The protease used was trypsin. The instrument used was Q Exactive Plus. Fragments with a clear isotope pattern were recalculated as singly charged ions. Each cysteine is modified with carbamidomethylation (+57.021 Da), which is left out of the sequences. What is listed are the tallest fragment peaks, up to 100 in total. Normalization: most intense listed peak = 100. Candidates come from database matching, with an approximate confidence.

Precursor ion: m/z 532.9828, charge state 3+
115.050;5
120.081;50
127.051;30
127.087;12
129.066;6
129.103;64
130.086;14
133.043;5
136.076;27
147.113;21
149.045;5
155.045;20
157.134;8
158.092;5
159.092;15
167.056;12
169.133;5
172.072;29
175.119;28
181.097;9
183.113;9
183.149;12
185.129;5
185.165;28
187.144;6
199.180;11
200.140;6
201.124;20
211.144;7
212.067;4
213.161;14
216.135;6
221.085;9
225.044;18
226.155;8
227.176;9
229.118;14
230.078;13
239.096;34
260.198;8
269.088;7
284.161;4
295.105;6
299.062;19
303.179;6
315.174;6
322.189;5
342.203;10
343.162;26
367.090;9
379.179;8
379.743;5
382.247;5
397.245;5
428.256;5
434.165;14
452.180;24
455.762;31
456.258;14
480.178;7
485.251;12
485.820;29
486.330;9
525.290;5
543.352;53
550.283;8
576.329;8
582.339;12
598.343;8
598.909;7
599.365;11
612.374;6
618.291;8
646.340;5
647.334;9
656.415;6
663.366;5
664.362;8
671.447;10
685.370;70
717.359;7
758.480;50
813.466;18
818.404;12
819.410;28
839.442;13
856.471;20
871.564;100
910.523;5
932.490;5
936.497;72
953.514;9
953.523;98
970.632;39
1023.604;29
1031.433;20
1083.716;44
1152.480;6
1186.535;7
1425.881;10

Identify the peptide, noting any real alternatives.
- GNNDLLVLSKPSVIK (high)

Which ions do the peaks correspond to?
y1 +K = 147.113, y2 +I = 260.198, y5 +PSV = 543.352, y6 +K = 671.447, y7 +S = 758.480, y7²⁺ = 379.743, y8 +L = 871.564, y9 +V = 970.632, y9²⁺ = 485.820, y10 +L = 1083.716, y11²⁺ +L = 598.909, y12²⁺ +D = 656.415, y13 +N = 1425.881, b2 +GN = 172.072, b11²⁺ = 576.329, y1-H2O = 129.103, y1-NH3 = 130.086, b2-NH3 = 155.045, b3-NH3 = 269.088, PSV internal = 284.161, DLL internal = 342.203, NDL internal = 343.162, PSVI internal = 397.245